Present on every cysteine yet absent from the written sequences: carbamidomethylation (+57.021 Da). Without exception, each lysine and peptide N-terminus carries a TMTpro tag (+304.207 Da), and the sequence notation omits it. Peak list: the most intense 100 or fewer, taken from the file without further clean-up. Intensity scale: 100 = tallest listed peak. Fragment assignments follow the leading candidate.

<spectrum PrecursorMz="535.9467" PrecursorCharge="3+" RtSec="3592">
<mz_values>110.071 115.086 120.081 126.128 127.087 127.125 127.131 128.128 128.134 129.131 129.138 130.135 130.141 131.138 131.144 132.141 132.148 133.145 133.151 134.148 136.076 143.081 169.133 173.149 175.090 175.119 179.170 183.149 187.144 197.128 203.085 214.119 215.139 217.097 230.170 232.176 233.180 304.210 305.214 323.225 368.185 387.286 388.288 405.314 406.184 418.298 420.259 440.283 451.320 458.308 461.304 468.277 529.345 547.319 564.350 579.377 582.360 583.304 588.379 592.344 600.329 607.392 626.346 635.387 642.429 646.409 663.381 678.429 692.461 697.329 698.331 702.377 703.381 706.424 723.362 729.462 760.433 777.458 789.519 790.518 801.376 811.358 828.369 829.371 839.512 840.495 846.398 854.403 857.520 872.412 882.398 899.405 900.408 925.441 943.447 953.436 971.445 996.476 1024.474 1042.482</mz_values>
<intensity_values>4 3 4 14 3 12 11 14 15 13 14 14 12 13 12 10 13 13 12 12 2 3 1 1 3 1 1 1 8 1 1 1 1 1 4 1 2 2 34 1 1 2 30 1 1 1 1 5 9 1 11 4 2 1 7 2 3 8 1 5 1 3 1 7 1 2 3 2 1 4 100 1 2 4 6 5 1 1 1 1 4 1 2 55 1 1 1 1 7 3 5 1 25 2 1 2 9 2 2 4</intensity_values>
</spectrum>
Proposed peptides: unassigned
Neutral mass: 1604.818 Da

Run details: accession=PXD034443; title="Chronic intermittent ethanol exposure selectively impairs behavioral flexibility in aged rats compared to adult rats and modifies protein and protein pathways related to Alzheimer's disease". The sample was prepared from Rattus norvegicus. The sample: material: hippocampus; time: young adult (8 weeks old at start); tmt mix: ethanol gavage and water gavage rats; fraction: 24. Proteins were digested with trypsin. The mass spectrometer used for acquisition was Q Exactive HF.